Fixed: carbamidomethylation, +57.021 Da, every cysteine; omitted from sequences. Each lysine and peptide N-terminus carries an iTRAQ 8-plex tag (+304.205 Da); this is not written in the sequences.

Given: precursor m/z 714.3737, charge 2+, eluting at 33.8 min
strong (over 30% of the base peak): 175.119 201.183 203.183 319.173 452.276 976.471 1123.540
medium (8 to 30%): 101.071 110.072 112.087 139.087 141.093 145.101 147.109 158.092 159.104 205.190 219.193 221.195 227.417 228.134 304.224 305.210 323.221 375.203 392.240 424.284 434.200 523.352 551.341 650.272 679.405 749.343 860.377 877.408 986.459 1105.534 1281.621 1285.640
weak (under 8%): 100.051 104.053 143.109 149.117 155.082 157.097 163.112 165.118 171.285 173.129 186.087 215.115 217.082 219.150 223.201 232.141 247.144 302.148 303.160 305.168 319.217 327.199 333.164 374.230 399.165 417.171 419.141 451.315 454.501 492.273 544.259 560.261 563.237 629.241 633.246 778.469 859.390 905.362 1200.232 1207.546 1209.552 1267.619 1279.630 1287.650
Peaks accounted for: 319.173 is y3; 452.276 is b1; 976.471 is y9; 175.119 is y1; 877.408 is y8; 679.405 is b3; 650.272 is y6; 749.343 is y7; 551.341 is b2; 158.092 is y1-NH3; 424.284 is a1; 228.134 is int(VQ); 434.200 is y4; 860.377 is y8-NH3; 112.087 is imm R-NH3; 101.071 is imm Q; 523.352 is a2; 232.141 is y2; 859.390 is y8-H2O; 302.148 is y3-NH3; 215.115 is y2-NH3; 417.171 is y4-NH3; 633.246 is y6-NH3; 563.237 is y5; 778.469 is b4; 217.082 is int(SE); 419.141 is int(SEDS)
Peptide: FVQVSEDSGR
ID confidence: 99%
Mods: only the fixed ones; Formula: C54[13C]7H98N17[15N]O21; Monoisotopic mass: 1426.7359 Da; Precursor error: -2.1 ppm; Bonds covered: 9 of 9; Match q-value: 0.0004; Protein match: SLIT-ROBO Rho GTPase-activating protein 2 (SRGAP2, A0A452FN34); Position in protein: 128-137; Species: Capra hircus; Measured neutral mass: 1426.733 Da; Order taken from the database: none

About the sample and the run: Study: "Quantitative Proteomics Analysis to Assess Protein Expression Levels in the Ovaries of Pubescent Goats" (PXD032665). Species: Capra hircus. Experimental condition: strain: Anhui white goat; material: ovary; itraq mix: prepubertal and pubertal ovaries. Digest: trypsin. The data come from Q Exactive HF.